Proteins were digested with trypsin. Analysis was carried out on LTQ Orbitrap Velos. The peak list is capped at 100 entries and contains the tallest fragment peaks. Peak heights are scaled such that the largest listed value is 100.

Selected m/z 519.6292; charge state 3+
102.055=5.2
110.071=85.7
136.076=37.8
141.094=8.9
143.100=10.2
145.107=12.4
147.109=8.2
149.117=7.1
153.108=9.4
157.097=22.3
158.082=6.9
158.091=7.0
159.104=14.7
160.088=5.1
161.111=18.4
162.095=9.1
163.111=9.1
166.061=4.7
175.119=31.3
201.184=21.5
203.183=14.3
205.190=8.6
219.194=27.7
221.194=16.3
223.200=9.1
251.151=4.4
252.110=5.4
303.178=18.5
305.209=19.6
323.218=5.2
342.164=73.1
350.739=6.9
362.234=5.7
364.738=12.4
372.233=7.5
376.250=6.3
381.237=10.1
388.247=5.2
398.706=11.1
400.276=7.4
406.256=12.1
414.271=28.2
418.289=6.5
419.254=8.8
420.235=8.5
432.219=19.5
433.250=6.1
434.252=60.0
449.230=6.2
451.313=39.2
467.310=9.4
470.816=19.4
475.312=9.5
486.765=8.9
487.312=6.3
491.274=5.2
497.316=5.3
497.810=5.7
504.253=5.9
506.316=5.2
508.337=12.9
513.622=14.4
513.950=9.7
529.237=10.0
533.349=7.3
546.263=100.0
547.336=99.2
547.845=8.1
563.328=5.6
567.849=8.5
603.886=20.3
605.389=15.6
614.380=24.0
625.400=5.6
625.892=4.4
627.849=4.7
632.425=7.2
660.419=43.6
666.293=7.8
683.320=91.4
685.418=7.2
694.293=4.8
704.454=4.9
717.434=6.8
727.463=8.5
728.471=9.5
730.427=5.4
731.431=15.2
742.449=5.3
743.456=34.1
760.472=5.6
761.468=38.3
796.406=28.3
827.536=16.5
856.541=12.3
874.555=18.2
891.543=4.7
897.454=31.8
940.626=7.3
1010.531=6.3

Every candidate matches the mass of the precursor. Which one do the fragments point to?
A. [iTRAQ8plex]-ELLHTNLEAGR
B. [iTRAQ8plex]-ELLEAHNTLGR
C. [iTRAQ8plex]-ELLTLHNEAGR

Candidate C. Matched b and y fragment ions: 11 for A, 7 for B and 19 for C.

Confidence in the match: 99%
Fragment matches: y(1) (175.119), y(3) (303.178), y(4) (432.219), y(5) (546.263), y(6) (683.320), y(6)^2 (342.164), y(7) (796.406), y(7)^2 (398.706), y(8) (897.454), y(8)^2 (449.230), y(9) (1010.531), b(1) (434.252), b(2) (547.336), b(3) (660.419), b(4) (761.468), b(5) (874.555), b(6)^2 (506.316), b(7)^2 (563.328), b(8)^2 (627.849), y(1)-17 (158.091), y(5)-17 (529.237), y(6)-17 (666.293), b(4)-18 (743.456), b(5)-18 (856.541), a(1) (406.256), a(3) (632.425), prec-18^3 (513.622), prec-17^3 (513.950), internal LH (251.151), internal HN (252.110), imm. E (102.055), imm. H (110.071)